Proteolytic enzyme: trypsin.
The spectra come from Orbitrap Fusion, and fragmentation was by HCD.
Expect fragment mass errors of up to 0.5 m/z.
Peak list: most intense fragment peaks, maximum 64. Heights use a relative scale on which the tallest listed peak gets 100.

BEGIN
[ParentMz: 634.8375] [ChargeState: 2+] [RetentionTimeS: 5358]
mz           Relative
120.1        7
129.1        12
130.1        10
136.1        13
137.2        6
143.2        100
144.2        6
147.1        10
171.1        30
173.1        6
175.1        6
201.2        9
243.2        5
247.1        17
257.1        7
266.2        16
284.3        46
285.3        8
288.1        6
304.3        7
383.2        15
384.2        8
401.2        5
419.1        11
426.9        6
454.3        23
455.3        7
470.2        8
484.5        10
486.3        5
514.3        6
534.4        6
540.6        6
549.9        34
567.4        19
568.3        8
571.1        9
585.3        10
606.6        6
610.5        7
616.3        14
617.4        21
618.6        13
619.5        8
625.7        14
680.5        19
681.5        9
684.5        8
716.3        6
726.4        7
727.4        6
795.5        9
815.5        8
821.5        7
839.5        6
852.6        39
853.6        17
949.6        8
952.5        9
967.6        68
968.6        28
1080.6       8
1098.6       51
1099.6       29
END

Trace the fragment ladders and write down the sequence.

Precursor neutral mass is 1267.660 Da (m/z 634.8375, charge state 2+).

We read the y series from the C-terminus, starting from water plus a proton (19.018):
y1 147.1: +128.1 = K/Q
y2 284.3: +137.2 = H
y3 383.2: +98.9 = V
y4 454.3: +71.1 = A
y5 567.4: +113.1 = L/I
y6 680.5: +113.1 = L/I
y7 795.5: +115.0 = D
y8 852.6: +57.1 = G
y9 967.6: +115.0 = D
y10 1098.6: +131.0 = M
Going from the last y ion to the whole peptide (MH+): 170.1 = possibly A + V, or G + L/I (order not shown)

b-ion ladder, read starting at the N-terminus, from a single proton (1.007):
b2 171.1: +170.1 = possibly A + V, or G + L/I (order not shown)
b? 815.5: +644.4 = a gap that this step does not resolve

Result: <gap 170.1>MDGDLLAVH(K/Q), incomplete where a mass is shown. L is written for L/I.

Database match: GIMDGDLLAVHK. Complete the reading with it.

170.1 Da is GI, whose residues add up to 170.106.
Whole peptide: calculated 1267.659 Da, measured 1267.660.

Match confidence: firm, 99%
Labelled peaks:
143.2 a2
967.6 y9
1098.6 y10
284.3 y2
852.6 y8
549.9 y10^2+
171.1 b2
1099.6 y10 iso1
968.6 y9 iso1
454.3 y4
680.5 y6
567.4 y5
853.6 y8 iso1
266.2 y2-H2O
383.2 y3
625.7 precursor-H2O^2+
129.1 y1-H2O
484.5 y9^2+
147.1 y1
681.5 y6 iso1
795.5 y7
1080.6 y10-H2O
815.5 b8
568.3 y5 iso1
949.6 y9-H2O
684.5 b7-H2O
455.3 y4 iso1
426.9 y8^2+
606.6 y11^2+